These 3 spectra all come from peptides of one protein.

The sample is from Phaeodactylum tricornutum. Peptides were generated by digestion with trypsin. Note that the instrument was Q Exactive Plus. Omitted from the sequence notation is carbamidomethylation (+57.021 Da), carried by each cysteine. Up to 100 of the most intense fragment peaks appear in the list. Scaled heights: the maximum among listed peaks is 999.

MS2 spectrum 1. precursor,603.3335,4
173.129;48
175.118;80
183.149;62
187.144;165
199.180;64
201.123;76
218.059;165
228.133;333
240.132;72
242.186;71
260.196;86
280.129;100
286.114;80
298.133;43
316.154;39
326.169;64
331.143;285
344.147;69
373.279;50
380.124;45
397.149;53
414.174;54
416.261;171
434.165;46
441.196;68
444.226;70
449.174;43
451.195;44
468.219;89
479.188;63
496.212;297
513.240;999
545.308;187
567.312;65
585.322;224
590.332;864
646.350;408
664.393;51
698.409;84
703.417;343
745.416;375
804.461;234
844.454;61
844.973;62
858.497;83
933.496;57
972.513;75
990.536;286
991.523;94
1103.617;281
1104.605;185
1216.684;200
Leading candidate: VQGNNPLDDLKLLGETIGCLIK [high, 99%]
Identified fragments: 260.196 y2, 373.279 y3, 187.144 y3²⁺, 590.332 y5, 703.417 y6, 804.461 y7, 933.496 y8, 990.536 y9, 1103.617 y10, 1216.684 y11, 844.454 y15²⁺, 228.133 b2, 513.240 b5, 242.186 y2-H2O, 972.513 y9-H2O, 664.393 y12-NH3²⁺, 496.212 b5-NH3, 218.059 internal GC, 286.114 internal GNN, 326.169 internal PLD, 331.143 internal IGC, 344.147 internal LDD, 414.174 internal QGNN, 441.196 internal PLDD, 444.226 internal IGCL

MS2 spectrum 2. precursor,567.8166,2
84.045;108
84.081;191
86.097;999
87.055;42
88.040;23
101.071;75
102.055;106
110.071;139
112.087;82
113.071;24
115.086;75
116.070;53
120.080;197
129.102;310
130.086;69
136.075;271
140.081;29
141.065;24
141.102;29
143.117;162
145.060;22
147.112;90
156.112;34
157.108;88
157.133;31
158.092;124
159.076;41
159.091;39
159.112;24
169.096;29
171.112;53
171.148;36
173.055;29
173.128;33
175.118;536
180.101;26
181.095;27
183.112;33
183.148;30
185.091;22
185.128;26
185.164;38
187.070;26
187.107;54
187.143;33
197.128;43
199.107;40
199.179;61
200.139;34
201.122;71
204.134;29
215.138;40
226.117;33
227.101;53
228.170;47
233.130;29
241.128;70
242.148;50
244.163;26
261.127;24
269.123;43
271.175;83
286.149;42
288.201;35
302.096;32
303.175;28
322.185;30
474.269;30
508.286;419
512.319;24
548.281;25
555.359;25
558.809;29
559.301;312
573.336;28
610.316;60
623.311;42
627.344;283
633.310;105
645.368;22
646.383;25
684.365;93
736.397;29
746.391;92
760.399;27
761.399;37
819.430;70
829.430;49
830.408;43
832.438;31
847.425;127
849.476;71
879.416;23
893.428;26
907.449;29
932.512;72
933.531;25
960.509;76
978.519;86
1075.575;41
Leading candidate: REILDGYLR [high, 99%]
Identified fragments: 175.118 y1, 288.201 y2, 508.286 y4, 623.311 y5, 736.397 y6, 849.476 y7, 978.519 y8, 286.149 b2, 512.319 b4, 627.344 b5, 684.365 b6, 847.425 b7, 960.509 b8, 157.108 y1-H2O, 158.092 y1-NH3, 271.175 y2-NH3, 269.123 b2-NH3, 610.316 b5-NH3, 819.430 a7, 932.512 a8, 558.809 precursor-H2O²⁺, 559.301 precursor-NH3²⁺, 145.060 internal DG-CO, 173.055 internal DG, 84.045 Imm-E-H2O, 86.097 Imm-L/I, 88.040 Imm-D, 102.055 Imm-E, 112.087 Imm-R-NH3, 136.075 Imm-Y

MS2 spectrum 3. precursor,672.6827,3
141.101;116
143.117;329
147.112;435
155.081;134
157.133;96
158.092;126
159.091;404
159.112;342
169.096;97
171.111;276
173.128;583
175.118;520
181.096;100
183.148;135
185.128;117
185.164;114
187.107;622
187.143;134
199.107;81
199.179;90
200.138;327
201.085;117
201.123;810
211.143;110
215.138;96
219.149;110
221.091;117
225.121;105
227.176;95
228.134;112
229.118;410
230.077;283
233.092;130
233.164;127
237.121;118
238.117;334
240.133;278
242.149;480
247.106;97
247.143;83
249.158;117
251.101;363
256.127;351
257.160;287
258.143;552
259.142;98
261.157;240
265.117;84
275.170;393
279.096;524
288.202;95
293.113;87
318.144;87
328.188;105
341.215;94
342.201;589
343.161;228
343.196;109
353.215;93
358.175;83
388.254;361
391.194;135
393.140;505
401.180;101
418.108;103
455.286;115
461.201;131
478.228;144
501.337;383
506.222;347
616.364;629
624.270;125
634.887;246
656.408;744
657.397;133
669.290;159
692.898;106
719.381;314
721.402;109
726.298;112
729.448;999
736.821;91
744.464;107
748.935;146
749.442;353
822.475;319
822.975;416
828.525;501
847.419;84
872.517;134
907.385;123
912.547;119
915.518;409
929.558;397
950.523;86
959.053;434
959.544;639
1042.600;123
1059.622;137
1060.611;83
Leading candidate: YDNLYGPTYTVLDLLQK [high, 99%]
Identified fragments: 147.112 y1, 275.170 y2, 388.254 y3, 501.337 y4, 616.364 y5, 729.448 y6, 929.558 y8, 279.096 b2, 393.140 b3, 506.222 b4, 669.290 b5, 257.160 y2-H2O, 258.143 y2-NH3, 907.385 b8-NH3, 251.101 a2, 478.228 a4, 238.117 internal GPT-H2O, 256.127 internal GPT, 318.144 internal YGP, 328.188 internal VLD, 342.201 internal LDL, 343.161 internal DNL, 391.194 internal NLY, 455.286 internal LDLL

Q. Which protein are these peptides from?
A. Geranylgeranyl diphosphate reductase, chloroplastic (PTTT1_LOCUS1495, A0A8J9T4A5).

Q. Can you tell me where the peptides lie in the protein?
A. REILDGYLR (31-39), YDNLYGPTYTVLDLLQK (270-286), VQGNNPLDDLKLLGETIGCLIK (320-341).

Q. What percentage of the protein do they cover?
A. A total of 48 of 362 residues (13%).